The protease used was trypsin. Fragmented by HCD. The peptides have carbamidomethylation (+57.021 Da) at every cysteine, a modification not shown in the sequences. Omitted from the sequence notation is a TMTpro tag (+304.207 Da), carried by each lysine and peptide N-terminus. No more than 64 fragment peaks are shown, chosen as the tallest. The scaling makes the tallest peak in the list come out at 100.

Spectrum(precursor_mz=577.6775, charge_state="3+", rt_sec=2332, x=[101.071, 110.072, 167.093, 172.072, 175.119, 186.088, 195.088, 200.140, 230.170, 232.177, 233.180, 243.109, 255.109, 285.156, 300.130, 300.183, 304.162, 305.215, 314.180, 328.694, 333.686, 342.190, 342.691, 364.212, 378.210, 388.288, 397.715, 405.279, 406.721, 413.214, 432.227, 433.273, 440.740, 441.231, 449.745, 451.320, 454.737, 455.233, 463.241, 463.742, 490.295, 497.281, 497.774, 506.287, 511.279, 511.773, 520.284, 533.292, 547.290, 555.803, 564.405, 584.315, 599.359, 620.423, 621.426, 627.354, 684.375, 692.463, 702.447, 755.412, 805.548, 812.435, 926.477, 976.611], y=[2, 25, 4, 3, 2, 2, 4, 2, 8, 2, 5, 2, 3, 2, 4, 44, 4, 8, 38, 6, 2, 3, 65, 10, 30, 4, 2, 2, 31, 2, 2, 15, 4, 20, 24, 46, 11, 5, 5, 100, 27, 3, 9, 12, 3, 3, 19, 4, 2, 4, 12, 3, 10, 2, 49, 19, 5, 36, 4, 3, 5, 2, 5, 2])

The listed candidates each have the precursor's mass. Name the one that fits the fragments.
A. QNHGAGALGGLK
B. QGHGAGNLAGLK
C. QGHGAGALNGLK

QGHGAGNLAGLK, option B. For the b and y ions, the match counts are 10 for A, 21 for B and 16 for C.

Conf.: firm, 99%
Fragment assignments: 463.742 = b7 2+; 342.691 = b4 2+; 621.426 = y3; 451.320 = y1; 314.180 = b3 2+; 692.463 = y4; 406.721 = b6 2+; 378.210 = b5 2+; 490.295 = b2; 110.072 = immonium H; 520.284 = b8 2+; 627.354 = b3; 433.273 = b1; 564.405 = y2; 454.737 = b7-H2O 2+; 599.359 = a3; 305.215 = intact tag; 926.477 = b7; 684.375 = b4; 805.548 = y5; 455.233 = b7-NH3 2+; 555.803 = b9 2+; 300.130 = GAGN internal; 167.093 = GH-CO internal; 195.088 = GH internal; 755.412 = b5; 511.279 = b8-H2O 2+; 172.072 = GN internal; 584.315 = b10 2+; 511.773 = b8-NH3 2+; 405.279 = a1; 812.435 = b6; 547.290 = b9-NH3 2+; 976.611 = y7; 333.686 = b4-H2O 2+; 397.715 = b6-H2O 2+; 101.071 = immonium Q; 285.156 = GNL internal; 243.109 = AGN internal; 186.088 = GAG internal